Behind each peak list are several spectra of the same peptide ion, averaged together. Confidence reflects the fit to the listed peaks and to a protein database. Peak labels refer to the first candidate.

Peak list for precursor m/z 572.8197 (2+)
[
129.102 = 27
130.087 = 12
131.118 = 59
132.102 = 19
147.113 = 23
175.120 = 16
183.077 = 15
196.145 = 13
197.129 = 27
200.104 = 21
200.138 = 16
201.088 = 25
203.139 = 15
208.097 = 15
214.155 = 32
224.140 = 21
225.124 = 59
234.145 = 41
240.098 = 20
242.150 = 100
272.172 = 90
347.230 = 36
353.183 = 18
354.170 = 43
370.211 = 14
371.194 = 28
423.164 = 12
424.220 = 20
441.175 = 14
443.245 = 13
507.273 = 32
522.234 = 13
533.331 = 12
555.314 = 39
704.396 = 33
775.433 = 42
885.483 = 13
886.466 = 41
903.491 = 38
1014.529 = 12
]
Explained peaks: 129.10 y_1-H2O, 130.09 y_1-NH3, 147.11 y_1, 200.10 int. QA, 214.16 a_2, 224.14 b_2-H2O, 225.12 b_2-NH3, 234.15 y_2, 242.15 b_2, 347.23 y_3, 353.18 b_3-NH3, 370.21 b_3, 424.22 b_4-NH3, 443.25 y_9-H2O++, 507.27 y_10-H2O++, 533.33 y_5, 704.40 y_7, 775.43 y_8, 885.48 y_9-H2O, 886.47 y_9-NH3, 903.49 y_9, 1014.53 y_10-NH3
Hits:
1. IQQAGNSVLSK (99%)
Modifications: none
Intensity explained: 58%
Bonds covered: 7 of 10
Stretches of unproven order: I1-Q2, G5-N6, S7-V8

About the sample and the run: Sample from Escherichia coli. The spectra were recorded with HCD fragmentation.